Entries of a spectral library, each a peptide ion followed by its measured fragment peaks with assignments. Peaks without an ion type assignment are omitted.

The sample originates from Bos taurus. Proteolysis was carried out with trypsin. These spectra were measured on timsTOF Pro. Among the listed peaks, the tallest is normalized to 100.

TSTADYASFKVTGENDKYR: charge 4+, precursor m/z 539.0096
1863.885   100 = y16
1792.855   95 = y15
1514.758   81 = y13
1964.942   51 = y17
1443.721   46 = y12
559.945   16 = y14+++
2051.939   14 = y18
839.410   14 = y14++
466.280   10 = y3
1425.711   10 = y12-H2O
541.263   9 = y9++
1209.615   8 = y10
2034.953   8 = y18-NH3
441.211   6 = y7++
1846.871   6 = y16-NH3
491.739   5 = y8++
581.311   5 = y4
481.907   5 = y12+++
695.345   5 = y5
Reliability: 99%